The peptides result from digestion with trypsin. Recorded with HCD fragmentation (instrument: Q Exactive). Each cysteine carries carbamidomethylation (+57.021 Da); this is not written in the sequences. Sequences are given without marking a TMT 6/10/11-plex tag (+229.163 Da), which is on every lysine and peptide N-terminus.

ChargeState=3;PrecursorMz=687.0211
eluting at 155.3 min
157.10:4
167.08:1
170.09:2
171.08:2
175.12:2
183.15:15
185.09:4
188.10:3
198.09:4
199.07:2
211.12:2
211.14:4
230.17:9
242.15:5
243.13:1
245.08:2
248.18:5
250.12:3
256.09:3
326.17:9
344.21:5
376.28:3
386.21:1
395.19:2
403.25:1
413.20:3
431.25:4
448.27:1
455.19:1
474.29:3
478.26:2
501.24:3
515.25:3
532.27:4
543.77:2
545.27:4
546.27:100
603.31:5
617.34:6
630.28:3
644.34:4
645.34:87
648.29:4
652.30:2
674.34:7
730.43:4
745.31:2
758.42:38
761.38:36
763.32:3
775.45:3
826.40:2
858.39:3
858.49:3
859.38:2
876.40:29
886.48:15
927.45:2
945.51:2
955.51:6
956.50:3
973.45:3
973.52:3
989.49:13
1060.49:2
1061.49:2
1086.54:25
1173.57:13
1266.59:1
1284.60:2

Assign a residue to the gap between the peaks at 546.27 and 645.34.
Gap: 99.07 | Match: valine (V) | Residue mass: 99.07

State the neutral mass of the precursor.
2058.041 Da; that is (m/z − 1.00728) times 3.

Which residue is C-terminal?
Leucine or isoleucine, written L/I.

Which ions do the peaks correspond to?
[(532.27, "y4"), (603.31, "y5 +A"), (674.34, "y6 +A"), (761.38, "y7 +S"), (876.40, "y8 +D"), (989.49, "y9 +L"), (1086.54, "y10 +P"), (543.77, "y10^2"), (1173.57, "y11 +S"), (344.21, "b1 +N"), (431.25, "b2 +S"), (546.27, "b3 +D"), (645.34, "b4 +V"), (758.42, "b5 +L"), (886.48, "b6 +Q"), (973.52, "b7 +S"), (243.13, "y2-18"), (515.25, "y4-17"), (858.39, "y8-18"), (859.38, "y8-17"), (1284.60, "y12-17"), (955.51, "b7-18"), (403.25, "a2"), (617.34, "a4"), (730.43, "a5"), (858.49, "a6"), (945.51, "a7"), (157.10, "int(SP-28)"), (167.08, "int(SP-18)"), (183.15, "int(PL-28)"), (185.09, "int(SP)"), (211.14, "int(PL)"), (242.15, "int(LQ)"), (245.08, "int(DE)"), (326.17, "int(PLD)"), (386.21, "int(SAAR)"), (413.20, "int(SPLD)"), (230.17, "intact tag")]

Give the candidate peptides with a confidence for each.
NSDVLQSPLDSAARDEL
Probability correct: 99%

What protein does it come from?
Procollagen galactosyltransferase 1 (COLGALT1, Q8NBJ5), residues 606 to 622.

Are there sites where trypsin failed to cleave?
1 in total, after R14.

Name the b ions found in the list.
b1, b2, b3, b4, b5, b6 and b7.